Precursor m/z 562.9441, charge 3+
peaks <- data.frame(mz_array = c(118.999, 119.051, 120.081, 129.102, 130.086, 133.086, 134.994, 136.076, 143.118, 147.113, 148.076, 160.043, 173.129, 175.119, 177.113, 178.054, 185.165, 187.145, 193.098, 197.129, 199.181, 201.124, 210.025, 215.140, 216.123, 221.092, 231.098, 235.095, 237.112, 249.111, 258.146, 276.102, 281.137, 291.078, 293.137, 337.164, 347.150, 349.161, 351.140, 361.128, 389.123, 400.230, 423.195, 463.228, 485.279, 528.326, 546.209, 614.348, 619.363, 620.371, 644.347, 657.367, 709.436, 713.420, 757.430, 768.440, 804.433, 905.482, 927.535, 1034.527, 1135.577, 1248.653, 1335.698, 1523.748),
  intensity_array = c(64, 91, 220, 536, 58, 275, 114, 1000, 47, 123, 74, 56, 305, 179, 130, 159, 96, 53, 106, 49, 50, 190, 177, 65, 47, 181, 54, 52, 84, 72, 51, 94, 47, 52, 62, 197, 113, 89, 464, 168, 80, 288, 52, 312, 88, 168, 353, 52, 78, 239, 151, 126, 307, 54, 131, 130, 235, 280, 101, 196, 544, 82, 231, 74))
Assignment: YGMSITETFEKPQR (0.99)
Mods: none; Theoretical neutral mass: 1685.8083 Da; Mass error: +1.3 ppm; Bonds covered: 12 of 13; Organism: Saccharomyces cerevisiae; Stretches of unproven order: P12-Q13
Marked peaks:
120.081 → imm(F)
136.076 → imm(Y)
175.119 → y1
193.098 → a2
221.092 → b2
276.102 → int. GMS
400.230 → y3
528.326 → y4
657.367 → y5
804.433 → y6
905.482 → y7
1034.527 → y8
1135.577 → y9
1248.653 → y10
1335.698 → y11
1523.748 → y13

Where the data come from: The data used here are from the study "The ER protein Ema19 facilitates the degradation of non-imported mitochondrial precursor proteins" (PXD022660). Species in the dataset: Chlamydomonas reinhardtii and Saccharomyces cerevisiae. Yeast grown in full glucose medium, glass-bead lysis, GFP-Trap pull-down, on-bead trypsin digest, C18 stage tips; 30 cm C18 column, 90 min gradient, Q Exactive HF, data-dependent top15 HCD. Recorded for this sample: material: cell lysate; medium: full medium with 2% glucose; extract: GFP-Trap co-immunoprecipitation, on-bead tryptic digest. Peptides were generated by digestion with trypsin. Measured on Q Exactive HF. Charge deconvolution was applied to those fragments whose charge was readable.